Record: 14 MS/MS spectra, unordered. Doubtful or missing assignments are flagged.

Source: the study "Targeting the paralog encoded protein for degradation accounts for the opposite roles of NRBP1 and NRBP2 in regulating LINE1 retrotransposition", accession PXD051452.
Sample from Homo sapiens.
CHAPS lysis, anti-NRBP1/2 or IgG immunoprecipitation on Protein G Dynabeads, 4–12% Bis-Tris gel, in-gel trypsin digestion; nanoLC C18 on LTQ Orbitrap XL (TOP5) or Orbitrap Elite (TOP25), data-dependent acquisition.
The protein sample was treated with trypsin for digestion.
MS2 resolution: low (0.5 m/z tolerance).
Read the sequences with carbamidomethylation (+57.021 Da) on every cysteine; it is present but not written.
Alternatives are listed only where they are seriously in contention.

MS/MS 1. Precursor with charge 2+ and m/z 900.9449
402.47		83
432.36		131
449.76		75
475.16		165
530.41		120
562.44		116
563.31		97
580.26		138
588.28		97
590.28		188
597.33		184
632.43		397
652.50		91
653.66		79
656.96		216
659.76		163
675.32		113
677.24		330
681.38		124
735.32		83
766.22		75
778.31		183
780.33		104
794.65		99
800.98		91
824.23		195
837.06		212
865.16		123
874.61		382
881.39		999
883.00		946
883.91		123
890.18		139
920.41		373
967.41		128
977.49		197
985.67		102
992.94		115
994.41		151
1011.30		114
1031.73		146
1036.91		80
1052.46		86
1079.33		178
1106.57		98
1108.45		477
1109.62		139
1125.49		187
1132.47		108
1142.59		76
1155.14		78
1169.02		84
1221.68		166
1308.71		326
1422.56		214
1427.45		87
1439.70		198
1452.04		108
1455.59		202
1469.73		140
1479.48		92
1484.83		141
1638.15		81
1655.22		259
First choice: [+42.0106]-GM[+15.9949]VFSINLGFSDLTNK [highly likely]
Modifications: acetylation on the N-terminus and oxidation on M2 | Elemental formula: C80H125N19O26S | Source protein: FACT complex subunit SPT16 (SUPT16H, Q9Y5B9) | Measured neutral mass: 1799.875 Da | Residues whose order the peaks leave open: G1-V3, D12-L13, T14-K16
Matched peaks: 881.39 (y8); 1108.45 (y10); 920.41 (b8); 677.24 (y6); 1308.71 (y12); 1422.56 (b13-NH3); 1455.59 (y13); 1439.70 (b13); 977.49 (b9); 824.23 (y7); 590.28 (y5); 1221.68 (y11); 475.16 (y4 or b4-H2O); 994.41 (y9); 1109.62 (y10 13C); 580.26 (b5); 675.32 (b6-H2O); 1106.57 (b10-H2O)

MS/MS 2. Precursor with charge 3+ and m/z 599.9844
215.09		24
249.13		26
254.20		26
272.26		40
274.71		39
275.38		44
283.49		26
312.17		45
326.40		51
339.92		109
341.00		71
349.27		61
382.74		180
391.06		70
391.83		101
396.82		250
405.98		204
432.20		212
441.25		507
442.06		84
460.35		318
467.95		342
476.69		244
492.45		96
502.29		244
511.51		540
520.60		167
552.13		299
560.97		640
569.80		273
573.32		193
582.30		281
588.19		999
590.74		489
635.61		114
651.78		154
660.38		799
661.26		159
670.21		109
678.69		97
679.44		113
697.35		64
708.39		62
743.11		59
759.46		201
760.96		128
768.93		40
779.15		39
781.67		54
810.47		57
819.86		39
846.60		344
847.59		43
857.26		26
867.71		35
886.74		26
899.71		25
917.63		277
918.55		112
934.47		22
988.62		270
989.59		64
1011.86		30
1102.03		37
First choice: [+26.0157]-EFKEHIAASVSIPSEK [about even]
Measured neutral mass: 1796.931 Da
Matched peaks: 660.38 (y6); 560.97 (b10-H2O^2); 511.51 (b9-H2O^2); 441.25 (b7^2); 846.60 (y8); 467.95 (b8-H2O^2); 460.35 (y4); 917.63 (y9); 569.80 (b10^2); 988.62 (y10); 476.69 (b8^2); 405.98 (b6^2); 759.46 (y7); 573.32 (y5); 520.60 (b9^2); 661.26 (y6 13C); 679.44 (b5-H2O); 918.55 (y9 13C); 670.21 (b12^2); 697.35 (b5); 989.59 (y10 13C); 349.27 (b5^2); 810.47 (b6); 847.59 (y8 13C); 934.47 (b8-H2O)

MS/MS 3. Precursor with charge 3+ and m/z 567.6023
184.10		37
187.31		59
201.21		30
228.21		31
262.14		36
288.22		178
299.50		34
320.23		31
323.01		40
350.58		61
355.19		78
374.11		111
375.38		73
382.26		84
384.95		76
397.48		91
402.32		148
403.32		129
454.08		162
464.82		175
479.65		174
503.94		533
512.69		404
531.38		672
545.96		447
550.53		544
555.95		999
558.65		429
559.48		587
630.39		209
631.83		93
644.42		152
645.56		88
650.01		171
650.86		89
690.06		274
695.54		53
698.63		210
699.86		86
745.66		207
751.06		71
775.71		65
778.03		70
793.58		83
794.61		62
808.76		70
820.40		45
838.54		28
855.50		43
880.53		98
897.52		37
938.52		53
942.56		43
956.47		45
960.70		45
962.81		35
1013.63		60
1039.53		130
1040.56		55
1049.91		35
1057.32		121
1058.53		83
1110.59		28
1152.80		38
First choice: [+26.0157]-DYSHYYTTIQDLR [about even]
Measured neutral mass: 1699.785 Da
Matched peaks: 531.38 (y4); 690.06 (y11-H2O^2); 288.22 (y2); 650.01 (b10^2); 644.42 (y5); 1039.53 (b8-H2O); 403.32 (y3); 374.11 (b3-H2O); 1040.56 (b8-H2O 13C); 938.52 (b7-H2O); 956.47 (b7); 855.50 (b6)

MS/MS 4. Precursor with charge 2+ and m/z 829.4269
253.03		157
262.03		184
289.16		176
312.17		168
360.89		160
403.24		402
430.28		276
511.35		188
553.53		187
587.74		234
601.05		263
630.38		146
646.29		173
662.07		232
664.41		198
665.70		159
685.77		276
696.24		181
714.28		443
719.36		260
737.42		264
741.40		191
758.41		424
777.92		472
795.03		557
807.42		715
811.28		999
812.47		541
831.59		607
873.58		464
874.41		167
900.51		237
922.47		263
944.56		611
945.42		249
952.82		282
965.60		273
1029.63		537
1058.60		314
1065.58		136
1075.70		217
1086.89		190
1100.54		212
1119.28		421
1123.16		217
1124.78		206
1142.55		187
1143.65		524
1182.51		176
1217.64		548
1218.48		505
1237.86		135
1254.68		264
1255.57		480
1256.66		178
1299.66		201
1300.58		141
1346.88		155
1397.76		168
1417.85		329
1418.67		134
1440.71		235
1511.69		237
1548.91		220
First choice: [+26.0157]-TIAECLADELINAAK [highly likely]
Modifications: an acetaldehyde adduct on the N-terminus | Source protein: Small ribosomal subunit protein uS7 (RPS5, P46782) | Measured neutral mass: 1656.839 Da | Residues whose order the peaks leave open: T1-I2, C5-L6
Matched peaks: 944.56 (y9); 1217.64 (y11); 1029.63 (b9); 1218.48 (y11 13C); 1255.57 (b11); 873.58 (y8); 714.28 (b6); 758.41 (y7); 403.24 (y4); 1417.85 (y13); 945.42 (y9 13C); 900.51 (b8); 1511.69 (b14); 1440.71 (b13); 741.40 (y7-NH3); 1142.55 (b10); 696.24 (b6-H2O); 1256.66 (b11 13C); 289.16 (y3); 312.17 (b3); 874.41 (y8 13C); 1346.88 (y12); 1418.67 (y13 13C)

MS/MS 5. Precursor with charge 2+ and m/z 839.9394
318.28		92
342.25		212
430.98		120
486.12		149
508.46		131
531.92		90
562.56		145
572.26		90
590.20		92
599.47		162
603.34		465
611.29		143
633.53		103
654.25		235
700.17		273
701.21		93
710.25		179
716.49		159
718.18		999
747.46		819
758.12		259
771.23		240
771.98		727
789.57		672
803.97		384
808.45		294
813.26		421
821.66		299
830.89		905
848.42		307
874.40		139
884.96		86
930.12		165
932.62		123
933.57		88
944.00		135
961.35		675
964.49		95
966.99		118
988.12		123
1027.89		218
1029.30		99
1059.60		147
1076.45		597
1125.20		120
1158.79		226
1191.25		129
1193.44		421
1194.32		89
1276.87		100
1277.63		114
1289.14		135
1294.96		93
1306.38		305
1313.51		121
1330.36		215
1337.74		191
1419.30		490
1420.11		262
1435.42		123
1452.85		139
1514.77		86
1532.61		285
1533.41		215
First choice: [+26.0157]-LSDFNDITNM[+15.9949]LLLK [highly likely]
Modifications: an acetaldehyde adduct on the N-terminus and oxidation on M10 | Source protein: DNA-dependent protein kinase catalytic subunit (PRKDC, P78527) | Measured neutral mass: 1677.864 Da | Residues whose order the peaks leave open: L1-S2, F4-N5, N9-M10
Matched peaks: 718.18 (b6); 830.89 (parent-H2O^2); 747.46 (y6); 961.35 (y8); 1076.45 (y9); 603.34 (b5); 813.26 (b7-H2O); 1193.44 (b10); 848.42 (y7); 1306.38 (b11); 1532.61 (b13); 700.17 (b6-H2O); 342.25 (b3); 1337.74 (y11); 486.12 (y4); 1452.85 (y12); 1029.30 (b9-NH3); 1194.32 (b10 13C); 1514.77 (b13-H2O)

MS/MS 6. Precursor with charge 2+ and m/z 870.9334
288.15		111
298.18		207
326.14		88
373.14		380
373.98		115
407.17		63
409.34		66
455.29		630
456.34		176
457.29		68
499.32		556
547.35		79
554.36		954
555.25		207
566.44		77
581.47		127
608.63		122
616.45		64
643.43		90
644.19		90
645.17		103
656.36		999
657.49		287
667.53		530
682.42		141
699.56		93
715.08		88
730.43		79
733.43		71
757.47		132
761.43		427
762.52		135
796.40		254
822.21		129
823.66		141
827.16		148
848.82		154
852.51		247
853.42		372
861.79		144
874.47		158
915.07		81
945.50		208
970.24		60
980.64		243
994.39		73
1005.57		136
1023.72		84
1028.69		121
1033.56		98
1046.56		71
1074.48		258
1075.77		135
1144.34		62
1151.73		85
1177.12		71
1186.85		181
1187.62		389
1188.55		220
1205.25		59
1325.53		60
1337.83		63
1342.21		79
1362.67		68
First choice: [+26.0157]-NM[+15.9949]DTSAVLAEIPAGPGR [about even]
Measured neutral mass: 1739.852 Da
Matched peaks: 554.36 (y6); 667.53 (y7); 761.43 (b7); 1187.62 (b11); 1074.48 (b10); 796.40 (y8); 980.64 (y10); 1188.55 (b11 13C); 945.50 (b9); 555.25 (y6 13C); 874.47 (b8); 861.79 (parent-H2O^2); 762.52 (b7 13C); 288.15 (b2); 1046.56 (a10); 733.43 (a7); 457.29 (y5); 1337.83 (b13-H2O)

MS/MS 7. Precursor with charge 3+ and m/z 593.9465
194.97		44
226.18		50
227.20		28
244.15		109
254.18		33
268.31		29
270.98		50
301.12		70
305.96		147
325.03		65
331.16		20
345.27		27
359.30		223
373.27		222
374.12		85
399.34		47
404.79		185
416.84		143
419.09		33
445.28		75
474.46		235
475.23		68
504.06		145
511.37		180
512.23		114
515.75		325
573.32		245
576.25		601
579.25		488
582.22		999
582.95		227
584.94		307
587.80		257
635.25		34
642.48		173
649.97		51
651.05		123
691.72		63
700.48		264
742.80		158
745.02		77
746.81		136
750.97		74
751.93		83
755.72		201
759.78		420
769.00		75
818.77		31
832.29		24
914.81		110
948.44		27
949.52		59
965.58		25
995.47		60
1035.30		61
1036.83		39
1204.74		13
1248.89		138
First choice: NRPE[+14.0157]PHSDENGSTTPK [about even]
Measured neutral mass: 1778.818 Da
Matched peaks: 759.78 (b14-H2O^2); 573.32 (y6-NH3); 474.46 (b8^2); 373.27 (b6^2); 755.72 (y14^2); 511.37 (b4); 504.06 (y14^3); 416.84 (b7^2 or b11^3); 746.81 (y14-NH3^2 or y14-H2O^2); 244.15 (y2); 769.00 (b14^2); 1035.30 (y10); 226.18 (y2-H2O); 270.98 (b2); 635.25 (y12^2); 254.18 (b2-NH3); 948.44 (y9); 345.27 (y3); 832.29 (b7)

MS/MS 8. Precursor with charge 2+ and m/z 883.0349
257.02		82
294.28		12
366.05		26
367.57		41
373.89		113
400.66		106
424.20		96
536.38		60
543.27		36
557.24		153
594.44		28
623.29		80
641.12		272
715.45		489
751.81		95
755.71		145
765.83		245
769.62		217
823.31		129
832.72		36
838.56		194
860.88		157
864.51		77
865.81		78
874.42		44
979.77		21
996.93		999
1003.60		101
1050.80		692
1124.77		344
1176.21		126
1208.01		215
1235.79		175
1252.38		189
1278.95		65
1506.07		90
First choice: [+26.0157]-LFLLQQPLAPSGLTLK [about even]
Measured neutral mass: 1764.055 Da
Matched peaks: 996.93 (y10); 1050.80 (b9); 715.45 (y7); 1124.77 (y11); 769.62 (b6); 838.56 (a7); 1235.79 (y12-NH3); 400.66 (b3); 751.81 (b6-H2O); 1506.07 (b14); 623.29 (b5-H2O); 874.42 (parent-H2O^2)

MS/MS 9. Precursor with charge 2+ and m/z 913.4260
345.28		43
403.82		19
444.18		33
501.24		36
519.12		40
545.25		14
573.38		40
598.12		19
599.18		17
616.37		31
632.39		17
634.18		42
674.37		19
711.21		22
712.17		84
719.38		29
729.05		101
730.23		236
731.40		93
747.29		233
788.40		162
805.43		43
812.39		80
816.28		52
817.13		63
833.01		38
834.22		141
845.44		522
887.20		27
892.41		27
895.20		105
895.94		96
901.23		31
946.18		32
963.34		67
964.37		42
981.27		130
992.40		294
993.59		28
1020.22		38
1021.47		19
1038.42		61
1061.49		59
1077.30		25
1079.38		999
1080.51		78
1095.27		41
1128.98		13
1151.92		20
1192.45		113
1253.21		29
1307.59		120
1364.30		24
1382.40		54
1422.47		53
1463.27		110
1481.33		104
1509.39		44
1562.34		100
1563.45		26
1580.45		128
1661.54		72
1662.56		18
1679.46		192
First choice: M[+15.9949]LQQVNGHNPGSDGQAR picked at isotope +1 [about even]
Measured neutral mass: 1824.837 Da (M+1 peak)
Matched peaks: 730.23 (b6); 1192.45 (b11 or y12-NH3); 731.40 (b6 13C); 712.17 (b6-H2O); 901.23 (y9)

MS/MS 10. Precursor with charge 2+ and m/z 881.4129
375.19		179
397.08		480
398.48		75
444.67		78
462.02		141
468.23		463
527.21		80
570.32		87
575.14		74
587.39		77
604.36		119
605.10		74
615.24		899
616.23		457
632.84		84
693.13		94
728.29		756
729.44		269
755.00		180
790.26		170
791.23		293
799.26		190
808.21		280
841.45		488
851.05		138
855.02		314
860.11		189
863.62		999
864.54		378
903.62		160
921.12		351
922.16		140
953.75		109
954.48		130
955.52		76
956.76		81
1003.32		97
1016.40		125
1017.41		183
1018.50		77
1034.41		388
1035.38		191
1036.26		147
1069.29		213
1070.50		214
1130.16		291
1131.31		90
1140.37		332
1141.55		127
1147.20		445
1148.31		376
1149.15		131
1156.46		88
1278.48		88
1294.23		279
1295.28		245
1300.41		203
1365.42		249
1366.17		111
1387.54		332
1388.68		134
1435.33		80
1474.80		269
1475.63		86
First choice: [+26.0157]-M[+15.9949]NSSCADILLFASYK [more likely than not]
Measured neutral mass: 1760.811 Da
Matched peaks: 615.24 (y5); 728.29 (y6); 841.45 (y7); 397.08 (y3); 468.23 (y4); 616.23 (y5 13C); 1147.20 (b10); 1034.41 (b9); 1148.31 (b10 13C); 921.12 (b8); 1387.54 (y12); 1140.37 (y10); 791.23 (b7-NH3); 808.21 (b7); 729.44 (y6 13C); 1474.80 (y13); 1365.42 (b12); 1069.29 (y9); 1300.41 (y11); 1035.38 (b9 13C); 1017.41 (b9-NH3); 375.19 (b3); 790.26 (b7-H2O); 462.02 (b4); 922.16 (b8 13C); 1388.68 (y12 13C); 954.48 (y8); 1141.55 (y10 13C); 1016.40 (b9-H2O); 693.13 (b6); 1475.63 (y13 13C); 1018.50 (b9-NH3 13C); 955.52 (y8 13C); 605.10 (b5-NH3)

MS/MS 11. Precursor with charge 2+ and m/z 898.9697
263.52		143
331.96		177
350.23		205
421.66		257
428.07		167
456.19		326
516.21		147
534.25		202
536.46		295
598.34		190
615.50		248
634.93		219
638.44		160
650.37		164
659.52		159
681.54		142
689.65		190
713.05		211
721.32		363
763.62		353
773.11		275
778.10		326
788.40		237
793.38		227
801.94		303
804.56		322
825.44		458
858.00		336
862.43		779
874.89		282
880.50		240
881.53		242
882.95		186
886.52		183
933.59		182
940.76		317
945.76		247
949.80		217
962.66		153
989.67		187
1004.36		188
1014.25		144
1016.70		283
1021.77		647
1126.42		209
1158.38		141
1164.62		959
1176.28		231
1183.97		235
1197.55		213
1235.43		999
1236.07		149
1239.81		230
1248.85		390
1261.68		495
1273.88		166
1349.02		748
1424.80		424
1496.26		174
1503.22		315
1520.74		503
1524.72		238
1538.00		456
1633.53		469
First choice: VSDFLAE[+14.0157]EEINYILK [highly likely]
Modifications: methylation on E7 | Elemental formula: C83H129N17O27 | Source protein: Protein FAM83B (FAM83B, Q5T0W9) | Measured neutral mass: 1795.925 Da | Residues whose order the peaks leave open: V1-F4, L14-K15
Matched peaks: 1235.43 (y10); 1164.62 (y9); 1349.02 (y11); 1021.77 (y8); 1261.68 (b11); 1538.00 (b13); 1424.80 (b12); 763.62 (y6); 536.46 (y4); 1016.70 (b9-H2O); 615.50 (b6-H2O); 650.37 (y5)

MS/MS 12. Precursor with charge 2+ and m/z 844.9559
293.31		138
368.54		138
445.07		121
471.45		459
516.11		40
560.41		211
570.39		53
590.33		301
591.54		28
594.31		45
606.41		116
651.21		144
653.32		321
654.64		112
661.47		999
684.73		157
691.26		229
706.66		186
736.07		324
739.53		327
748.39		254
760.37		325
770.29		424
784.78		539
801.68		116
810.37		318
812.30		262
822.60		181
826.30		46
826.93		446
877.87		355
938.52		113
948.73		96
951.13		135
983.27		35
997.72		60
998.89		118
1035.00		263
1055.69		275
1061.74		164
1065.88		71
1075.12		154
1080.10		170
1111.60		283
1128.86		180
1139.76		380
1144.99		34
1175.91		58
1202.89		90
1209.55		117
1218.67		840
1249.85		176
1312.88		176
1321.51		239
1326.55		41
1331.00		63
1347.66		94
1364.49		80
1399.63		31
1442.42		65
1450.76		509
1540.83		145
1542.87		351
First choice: [+26.0157]-IVEPYIAWGYPNLK [highly likely]
Modifications: an acetaldehyde adduct on the N-terminus | Source protein: Large ribosomal subunit protein uL30 (RPL7, P18124) | Measured neutral mass: 1687.897 Da | Residues whose order the peaks leave open: I1-V2, P4-Y5, P11-L13
Matched peaks: 661.47 (y11^2); 1218.67 (b10); 1450.76 (y12); 471.45 (y4); 1542.87 (b13); 1055.69 (b9); 812.30 (b7); 1321.51 (y11); 691.26 (y6); 1061.74 (y9); 948.73 (y8)

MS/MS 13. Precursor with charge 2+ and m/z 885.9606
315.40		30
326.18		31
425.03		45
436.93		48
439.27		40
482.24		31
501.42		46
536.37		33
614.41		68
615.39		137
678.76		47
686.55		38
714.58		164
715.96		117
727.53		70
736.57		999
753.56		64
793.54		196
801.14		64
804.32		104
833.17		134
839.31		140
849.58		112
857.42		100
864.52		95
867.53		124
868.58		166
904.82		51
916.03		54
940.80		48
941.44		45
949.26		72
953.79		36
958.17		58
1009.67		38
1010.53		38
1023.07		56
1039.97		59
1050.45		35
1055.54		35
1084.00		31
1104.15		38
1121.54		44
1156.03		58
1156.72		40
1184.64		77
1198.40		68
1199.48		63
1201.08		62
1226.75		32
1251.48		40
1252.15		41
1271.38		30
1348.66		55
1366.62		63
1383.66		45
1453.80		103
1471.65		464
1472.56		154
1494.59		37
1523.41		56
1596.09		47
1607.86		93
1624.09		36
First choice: NANPEW[+3.9949]NQVVNLQIK [highly likely]
Modifications: oxidation to kynurenine on W6 | Elemental formula: C77H123N23O25 | Source protein: Myoferlin (MYOF, Q9NZM1) | Measured neutral mass: 1769.907 Da | Residues whose order the peaks leave open: N1-A2, P4-W6, N7-Q8, Q13-K15
Matched peaks: 736.57 (y12^2); 1471.65 (y12); 793.54 (y13^2); 714.58 (y6); 1472.56 (y12 13C); 615.39 (y5); 715.96 (b6); 1453.80 (y12-H2O); 1607.86 (b14-NH3); 1366.62 (b12-NH3); 958.17 (b8); 501.42 (y4); 1383.66 (b12); 1494.59 (b13-NH3); 1055.54 (y9)

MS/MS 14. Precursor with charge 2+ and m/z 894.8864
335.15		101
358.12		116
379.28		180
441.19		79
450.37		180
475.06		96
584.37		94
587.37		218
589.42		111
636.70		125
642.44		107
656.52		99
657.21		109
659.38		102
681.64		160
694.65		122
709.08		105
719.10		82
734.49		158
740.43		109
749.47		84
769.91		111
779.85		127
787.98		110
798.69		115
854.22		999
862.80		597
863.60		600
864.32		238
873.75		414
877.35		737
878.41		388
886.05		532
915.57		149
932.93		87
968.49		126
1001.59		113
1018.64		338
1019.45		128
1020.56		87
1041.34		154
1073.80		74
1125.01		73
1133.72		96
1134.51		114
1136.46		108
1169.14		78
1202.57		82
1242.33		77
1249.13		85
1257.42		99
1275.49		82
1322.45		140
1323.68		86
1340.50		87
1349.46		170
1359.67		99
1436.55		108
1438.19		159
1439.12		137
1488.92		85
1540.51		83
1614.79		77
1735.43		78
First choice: [+42.0106]-M[+15.9949]YSTDDGVQFHAFGR [highly likely]
Modifications: acetylation on the N-terminus and oxidation on M1 | Elemental formula: C78H109N21O26S | Source protein: 116 kDa U5 small nuclear ribonucleoprotein component (EFTUD2, Q15029) | Measured neutral mass: 1787.758 Da | Residues whose order the peaks leave open: M1-Y2, S3-D5, G7-Q9, F13-G14
Matched peaks: 886.05 (parent-H2O^2); 1018.64 (y9); 587.37 (y5); 450.37 (y4); 379.28 (y3); 734.49 (y6); 1019.45 (y9 13C); 1001.59 (y9-NH3); 335.15 (b2-H2O); 1133.72 (y10); 1202.57 (b10); 719.10 (y13^2); 1614.79 (b14)